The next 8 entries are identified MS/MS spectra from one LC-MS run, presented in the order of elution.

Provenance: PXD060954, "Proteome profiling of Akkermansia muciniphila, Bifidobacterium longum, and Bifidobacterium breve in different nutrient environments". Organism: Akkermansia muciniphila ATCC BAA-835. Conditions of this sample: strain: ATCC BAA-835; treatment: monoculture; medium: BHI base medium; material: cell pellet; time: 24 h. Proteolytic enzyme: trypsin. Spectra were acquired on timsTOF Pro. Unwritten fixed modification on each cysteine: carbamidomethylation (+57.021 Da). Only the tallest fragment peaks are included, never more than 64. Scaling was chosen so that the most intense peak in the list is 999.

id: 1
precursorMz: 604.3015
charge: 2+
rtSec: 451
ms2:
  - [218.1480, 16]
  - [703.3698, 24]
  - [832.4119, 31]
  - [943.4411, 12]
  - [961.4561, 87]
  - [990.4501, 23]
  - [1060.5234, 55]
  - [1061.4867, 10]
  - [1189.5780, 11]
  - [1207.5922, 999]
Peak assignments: y2 (218.1480), y6 (703.3698), y7 (832.4119), y8-H2O (943.4411), y8 (961.4561), b8 (990.4501), y9 (1060.5234), b9 (1061.4867), parent (1207.5922)
First choice: FVEEAREEAK
Conf.: near certain
Modifications: none; Precursor mass error: +0.3 ppm; Explained intensity: 99%; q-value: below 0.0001; Protein: Trigger factor (tig, B2UQZ3); Precursor neutral mass: 1206.588 Da

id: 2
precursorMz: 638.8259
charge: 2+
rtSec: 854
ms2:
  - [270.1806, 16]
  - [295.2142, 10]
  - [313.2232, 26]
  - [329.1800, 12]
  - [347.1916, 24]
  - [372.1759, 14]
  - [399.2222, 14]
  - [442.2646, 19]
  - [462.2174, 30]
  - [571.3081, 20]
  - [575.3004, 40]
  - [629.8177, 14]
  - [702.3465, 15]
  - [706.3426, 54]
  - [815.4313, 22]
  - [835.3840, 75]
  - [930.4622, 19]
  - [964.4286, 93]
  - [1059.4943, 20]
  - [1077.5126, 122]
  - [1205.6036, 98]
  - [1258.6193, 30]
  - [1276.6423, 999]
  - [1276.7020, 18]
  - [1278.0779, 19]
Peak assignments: b3-H2O (295.2142), b3 (313.2232), y3-H2O (329.1800), y3 (347.1916), internal-LEE (372.1759), b4 (442.2646), y4 (462.2174), b5 (571.3081), y5 (575.3004), parent-H2O++ (629.8177), b6 (702.3465), y6 (706.3426), b7 (815.4313), y7 (835.3840), b8 (930.4622), y8 (964.4286), b9 (1059.4943), y9 (1077.5126), y10 (1205.6036), parent (1276.6423)
First choice: AKLEEMLDEAK
Conf.: near certain
Modifications: none; Precursor mass error: -0.6 ppm; Explained intensity: 95%; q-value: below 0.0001; Protein: Uncharacterized protein (Amuc_0513, B2UNY1); Precursor neutral mass: 1275.637 Da

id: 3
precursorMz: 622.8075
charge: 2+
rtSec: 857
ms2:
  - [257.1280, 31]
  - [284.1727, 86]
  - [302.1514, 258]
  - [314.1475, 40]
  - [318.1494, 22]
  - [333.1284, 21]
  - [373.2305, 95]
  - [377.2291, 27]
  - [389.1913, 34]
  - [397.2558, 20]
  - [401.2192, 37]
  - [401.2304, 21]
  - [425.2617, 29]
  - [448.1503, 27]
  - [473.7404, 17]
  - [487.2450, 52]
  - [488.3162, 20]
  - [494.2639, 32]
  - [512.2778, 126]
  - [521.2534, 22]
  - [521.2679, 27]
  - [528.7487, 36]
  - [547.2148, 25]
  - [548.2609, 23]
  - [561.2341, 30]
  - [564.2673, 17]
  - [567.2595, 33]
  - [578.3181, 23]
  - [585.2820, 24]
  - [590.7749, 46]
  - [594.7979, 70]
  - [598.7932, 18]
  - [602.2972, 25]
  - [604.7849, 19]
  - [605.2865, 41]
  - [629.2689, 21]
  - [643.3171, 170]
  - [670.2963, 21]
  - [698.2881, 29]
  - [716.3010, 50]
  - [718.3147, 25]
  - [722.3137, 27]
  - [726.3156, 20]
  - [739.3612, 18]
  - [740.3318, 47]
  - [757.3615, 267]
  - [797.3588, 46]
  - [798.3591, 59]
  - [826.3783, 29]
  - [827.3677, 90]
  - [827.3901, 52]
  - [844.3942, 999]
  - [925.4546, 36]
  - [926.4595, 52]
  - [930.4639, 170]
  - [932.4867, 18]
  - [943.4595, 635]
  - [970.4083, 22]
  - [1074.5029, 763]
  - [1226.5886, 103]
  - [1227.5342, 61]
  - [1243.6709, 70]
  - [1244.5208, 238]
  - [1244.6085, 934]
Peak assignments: y2 (284.1727), b3 (302.1514), y3 (397.2558), b4 (401.2192), internal-SNMD (448.1503), y4-H2O (494.2639), y4 (512.2778), y9-H2O++ (528.7487), y10-H2O++ (585.2820), b6 (602.2972), y5 (643.3171), b7-NH3 (716.3010), y6-H2O (739.3612), y6-NH3 (740.3318), y6 (757.3615), y7-H2O (826.3783), y7-NH3 (827.3677), y7 (844.3942), y8-H2O (925.4546), y8 (943.4595), y9 (1074.5029), parent (1244.6085)
First choice: GLMVSNMDLHK
Conf.: near certain
Modifications: none; Precursor mass error: -3.9 ppm; Explained intensity: 72%; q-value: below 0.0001; Protein: N-acetylmuramoyl-L-alanine amidase (Amuc_0664, B2UPW6); Precursor neutral mass: 1243.600 Da

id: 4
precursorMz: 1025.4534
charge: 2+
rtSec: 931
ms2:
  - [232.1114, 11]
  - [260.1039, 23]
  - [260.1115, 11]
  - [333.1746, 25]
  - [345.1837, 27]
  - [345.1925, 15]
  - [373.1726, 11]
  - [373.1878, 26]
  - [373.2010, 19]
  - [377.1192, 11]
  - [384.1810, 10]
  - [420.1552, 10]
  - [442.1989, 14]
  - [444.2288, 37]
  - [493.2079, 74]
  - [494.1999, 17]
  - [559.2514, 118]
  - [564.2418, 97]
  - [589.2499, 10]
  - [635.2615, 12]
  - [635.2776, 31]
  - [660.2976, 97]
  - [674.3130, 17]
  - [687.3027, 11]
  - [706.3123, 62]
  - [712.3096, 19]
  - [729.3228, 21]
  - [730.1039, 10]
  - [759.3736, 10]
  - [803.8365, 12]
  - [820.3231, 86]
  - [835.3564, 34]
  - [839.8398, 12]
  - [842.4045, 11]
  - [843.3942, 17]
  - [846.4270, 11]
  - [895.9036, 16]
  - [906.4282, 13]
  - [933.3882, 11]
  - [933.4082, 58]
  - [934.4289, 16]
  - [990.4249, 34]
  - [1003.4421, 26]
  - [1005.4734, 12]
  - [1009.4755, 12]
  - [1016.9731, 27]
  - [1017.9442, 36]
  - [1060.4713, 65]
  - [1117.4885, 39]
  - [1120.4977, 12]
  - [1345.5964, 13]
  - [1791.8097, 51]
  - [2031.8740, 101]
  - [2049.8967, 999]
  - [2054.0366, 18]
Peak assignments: a2 (232.1114), b2 (260.1039), y3 (333.1746), a3 (345.1925), b3 (373.1878), b4 (444.2288), y4 (493.2079), b5 (559.2514), y5 (564.2418), y6 (635.2776), b6 (660.2976), y7 (706.3123), y16++ (803.8365), b7 (820.3231), y8 (835.3564), y18++ (895.9036), b8 (933.4082), b9 (990.4249), y10 (1003.4421), y11 (1060.4713), y12 (1117.4885), parent (2049.8967)
First choice: CVIADTCIGGPAEAAACADK
Conf.: near certain
Modifications: only the fixed ones; Precursor mass error: -2.1 ppm; Explained intensity: 76%; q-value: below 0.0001; Protein: L-fucose isomerase (fucI, B2UN39); Precursor neutral mass: 2048.892 Da

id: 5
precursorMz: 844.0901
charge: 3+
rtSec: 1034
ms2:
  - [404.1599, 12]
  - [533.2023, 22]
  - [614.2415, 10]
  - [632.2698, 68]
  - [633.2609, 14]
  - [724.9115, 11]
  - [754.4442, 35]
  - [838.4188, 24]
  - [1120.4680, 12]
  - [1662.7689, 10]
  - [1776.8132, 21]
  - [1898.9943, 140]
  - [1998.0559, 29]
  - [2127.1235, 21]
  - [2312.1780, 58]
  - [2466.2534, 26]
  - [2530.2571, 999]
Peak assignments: b4 (404.1599), b5 (533.2023), b6 (632.2698), y13++ (724.9115), y7 (754.4442), parent-NH3+++ (838.4188), b15 (1662.7689), b16 (1776.8132), y17 (1898.9943), y18 (1998.0559), y19 (2127.1235), y21 (2312.1780), parent (2530.2571)
First choice: AM(+15.99)GQEVPESHPQLELNPSNPLVK
Conf.: very likely
Modifications: oxidation on M2; Precursor mass error: -1.9 ppm; Explained intensity: 96%; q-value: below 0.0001; Protein: Chaperone protein HtpG (htpG, B2UP42); Precursor neutral mass: 2529.248 Da

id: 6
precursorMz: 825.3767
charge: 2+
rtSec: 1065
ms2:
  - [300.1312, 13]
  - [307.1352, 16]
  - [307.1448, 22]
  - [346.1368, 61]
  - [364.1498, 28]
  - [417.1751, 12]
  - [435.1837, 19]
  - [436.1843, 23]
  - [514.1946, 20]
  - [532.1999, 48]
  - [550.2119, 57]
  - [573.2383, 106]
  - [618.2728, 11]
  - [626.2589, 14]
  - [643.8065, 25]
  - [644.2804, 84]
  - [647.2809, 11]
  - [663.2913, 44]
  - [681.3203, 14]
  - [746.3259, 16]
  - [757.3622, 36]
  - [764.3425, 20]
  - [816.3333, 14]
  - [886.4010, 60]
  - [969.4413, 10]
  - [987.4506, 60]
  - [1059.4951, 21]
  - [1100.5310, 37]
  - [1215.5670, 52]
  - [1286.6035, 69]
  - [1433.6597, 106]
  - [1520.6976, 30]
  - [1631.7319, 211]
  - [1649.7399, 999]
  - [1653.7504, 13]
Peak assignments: y2 (307.1448), b3-H2O (346.1368), b3 (364.1498), b4-H2O (417.1751), b4 (435.1837), y3 (436.1843), b5-H2O (532.1999), b5 (550.2119), y4 (573.2383), y11++ (643.8065), y5 (644.2804), b6 (663.2913), b7-H2O (746.3259), y6 (757.3622), b7 (764.3425), y7 (886.4010), y8-H2O (969.4413), y8 (987.4506), b10-H2O (1059.4951), y9 (1100.5310), y10 (1215.5670), y11 (1286.6035), y12 (1433.6597), y13 (1520.6976), parent (1649.7399)
First choice: ESFADLTELAHECK
Conf.: near certain
Modifications: only the fixed ones; Precursor mass error: -0.9 ppm; Explained intensity: 86%; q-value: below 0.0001; Protein: Small ribosomal subunit biogenesis GTPase RsgA (rsgA, B2UNU0); Precursor neutral mass: 1648.739 Da

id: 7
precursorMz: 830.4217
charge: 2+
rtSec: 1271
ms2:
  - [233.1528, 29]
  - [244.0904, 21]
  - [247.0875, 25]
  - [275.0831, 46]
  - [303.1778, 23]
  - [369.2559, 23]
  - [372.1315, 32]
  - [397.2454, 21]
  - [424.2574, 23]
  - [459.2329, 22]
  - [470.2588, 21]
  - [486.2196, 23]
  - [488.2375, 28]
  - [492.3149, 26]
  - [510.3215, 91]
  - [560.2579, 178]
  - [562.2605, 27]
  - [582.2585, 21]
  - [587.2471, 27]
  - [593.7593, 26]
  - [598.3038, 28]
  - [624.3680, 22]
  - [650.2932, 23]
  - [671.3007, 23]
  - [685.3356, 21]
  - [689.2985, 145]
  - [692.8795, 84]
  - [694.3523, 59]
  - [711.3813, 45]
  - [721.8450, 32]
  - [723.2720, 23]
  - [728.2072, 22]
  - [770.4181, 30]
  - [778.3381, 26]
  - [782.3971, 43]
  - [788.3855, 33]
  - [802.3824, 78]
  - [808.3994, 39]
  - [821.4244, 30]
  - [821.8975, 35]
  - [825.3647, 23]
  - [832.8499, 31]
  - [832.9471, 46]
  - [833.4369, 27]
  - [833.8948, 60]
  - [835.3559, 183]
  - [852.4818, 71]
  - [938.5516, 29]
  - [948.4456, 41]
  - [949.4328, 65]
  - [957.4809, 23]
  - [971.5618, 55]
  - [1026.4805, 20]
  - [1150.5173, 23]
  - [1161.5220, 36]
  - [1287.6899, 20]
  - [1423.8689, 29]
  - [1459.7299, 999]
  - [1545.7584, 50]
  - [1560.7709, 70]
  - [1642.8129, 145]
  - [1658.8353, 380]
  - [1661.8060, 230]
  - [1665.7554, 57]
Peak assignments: y3 (303.1778), b4 (397.2454), b5-H2O (492.3149), b5 (510.3215), y5 (560.2579), b6 (624.3680), y6-H2O (671.3007), y6 (689.2985), y13-NH3++ (721.8450), y7 (802.3824), parent-H2O++ (821.4244), parent-NH3++ (821.8975), b9 (971.5618), y10 (1150.5173), y13 (1459.7299), y14 (1560.7709)
First choice: VTPVLNSFLEPCGAR
Conf.: very likely
Modifications: only the fixed ones; Precursor mass error: -9.7 ppm; Explained intensity: 43%; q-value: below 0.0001; Protein: L,D-TPase catalytic domain-containing protein (Amuc_0582, B2UPE2); Precursor neutral mass: 1658.829 Da
Likely also present: NCPLILLGECNLDK, 2+, precursor 829.91. Ions: b3 (372.1315), b6 (711.3813), y6 (778.3381), y7 (835.3559), y8 (948.4456), y11 (1287.6899)

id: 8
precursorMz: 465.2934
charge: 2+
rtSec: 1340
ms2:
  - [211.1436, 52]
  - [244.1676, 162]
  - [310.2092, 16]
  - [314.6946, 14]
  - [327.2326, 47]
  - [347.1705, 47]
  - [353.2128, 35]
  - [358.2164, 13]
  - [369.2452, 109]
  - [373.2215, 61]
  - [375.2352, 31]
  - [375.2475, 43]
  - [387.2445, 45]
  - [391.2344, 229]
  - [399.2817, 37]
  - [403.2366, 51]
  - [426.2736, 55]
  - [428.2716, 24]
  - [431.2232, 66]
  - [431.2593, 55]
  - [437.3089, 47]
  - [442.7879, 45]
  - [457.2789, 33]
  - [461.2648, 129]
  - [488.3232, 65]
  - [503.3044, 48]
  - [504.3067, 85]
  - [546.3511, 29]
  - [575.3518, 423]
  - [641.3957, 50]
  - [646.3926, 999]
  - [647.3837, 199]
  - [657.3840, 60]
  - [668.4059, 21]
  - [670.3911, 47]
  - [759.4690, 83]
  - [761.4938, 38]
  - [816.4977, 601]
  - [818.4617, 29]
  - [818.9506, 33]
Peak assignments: y2 (244.1676), y3-H2O (373.2215), y3 (391.2344), internal-AALF (403.2366), b5 (426.2736), y5 (575.3518), y6 (646.3926), b7-H2O (668.4059), y7 (759.4690), y8 (816.4977)
First choice: LGIAALFPK
Conf.: near certain
Modifications: none; Precursor mass error: -2.5 ppm; Explained intensity: 63%; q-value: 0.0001; Protein: Uncharacterized protein (Amuc_0513, B2UNY1); Precursor neutral mass: 928.572 Da